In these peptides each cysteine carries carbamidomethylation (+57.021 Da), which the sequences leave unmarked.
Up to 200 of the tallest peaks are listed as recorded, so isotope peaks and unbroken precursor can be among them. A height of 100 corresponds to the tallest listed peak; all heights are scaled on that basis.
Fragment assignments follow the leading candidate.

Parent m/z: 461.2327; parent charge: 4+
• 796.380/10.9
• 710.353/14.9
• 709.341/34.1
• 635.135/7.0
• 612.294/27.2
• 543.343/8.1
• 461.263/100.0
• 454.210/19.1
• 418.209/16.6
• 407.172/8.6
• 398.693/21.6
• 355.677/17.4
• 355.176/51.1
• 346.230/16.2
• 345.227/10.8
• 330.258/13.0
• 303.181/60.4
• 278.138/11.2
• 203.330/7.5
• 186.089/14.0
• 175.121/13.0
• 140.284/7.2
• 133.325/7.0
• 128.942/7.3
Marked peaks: y1 at 175.121, y2 at 303.181, y6 at 709.341, y6²⁺ at 355.176, b7 at 796.380, int GQ at 186.089, y6²⁺ isotope at 355.677
Candidates:
1) VTGDLFYTHVTTM[+15.9949]GQR: good, 90%
Chemical formula: C80H124N22O26S
Theoretical neutral mass: 1840.8778 Da
Mass error: +13.0 ppm
Protein's organism: Homo sapiens
Precursor neutral mass: 1840.902 Da

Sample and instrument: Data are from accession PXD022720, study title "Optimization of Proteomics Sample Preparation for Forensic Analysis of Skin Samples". Source species: Homo sapiens. Sample conditions: material: epidermal skin (pooled from donors); extract: ProteaseMAX surfactant; time: 16 h trypsin digestion; digestion temperature: 37 °C. Digestion was done with trypsin. What were the spectra measured on? Q Exactive.